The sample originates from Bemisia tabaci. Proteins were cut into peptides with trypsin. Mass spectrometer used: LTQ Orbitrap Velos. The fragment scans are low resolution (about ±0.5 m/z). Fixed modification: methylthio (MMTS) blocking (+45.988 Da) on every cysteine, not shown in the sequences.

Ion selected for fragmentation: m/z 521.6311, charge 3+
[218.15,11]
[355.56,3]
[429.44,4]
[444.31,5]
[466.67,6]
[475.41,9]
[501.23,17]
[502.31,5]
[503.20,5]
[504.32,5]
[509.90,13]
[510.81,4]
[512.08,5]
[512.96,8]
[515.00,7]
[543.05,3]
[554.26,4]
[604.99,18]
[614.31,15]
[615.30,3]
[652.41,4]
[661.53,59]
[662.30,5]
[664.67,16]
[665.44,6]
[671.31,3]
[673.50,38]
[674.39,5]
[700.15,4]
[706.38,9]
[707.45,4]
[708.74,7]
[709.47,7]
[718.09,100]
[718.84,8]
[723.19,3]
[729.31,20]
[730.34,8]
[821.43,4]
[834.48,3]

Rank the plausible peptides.
KLLTSYKDLGPEAK, very strong, 99%

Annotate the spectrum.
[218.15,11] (y2)
[355.56,3] (none)
[429.44,4] (y8++)
[444.31,5] (y4)
[466.67,6] (none)
[475.41,9] (b8++)
[501.23,17] (y5)
[502.31,5] (y5 iso1)
[503.20,5] (none)
[504.32,5] (none)
[509.90,13] (none)
[510.81,4] (none)
[512.08,5] (none)
[512.96,8] (none)
[515.00,7] (none)
[543.05,3] (none)
[554.26,4] (y10++)
[604.99,18] (y11++)
[614.31,15] (y6)
[615.30,3] (y6 iso1)
[652.41,4] (none)
[661.53,59] (y12++)
[662.30,5] (none)
[664.67,16] (b12-H2O++ or b12-NH3++)
[665.44,6] (none)
[671.31,3] (none)
[673.50,38] (b12++)
[674.39,5] (none)
[700.15,4] (none)
[706.38,9] (b6)
[707.45,4] (b6 iso1)
[708.74,7] (none)
[709.47,7] (none)
[718.09,100] (y13++)
[718.84,8] (none)
[723.19,3] (none)
[729.31,20] (y7)
[730.34,8] (y7 iso1)
[821.43,4] (none)
[834.48,3] (b7)

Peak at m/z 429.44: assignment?
The ion at m/z 429.44 is y8++, corresponding to the last 8 residues (KDLGPEAK), charge 2+.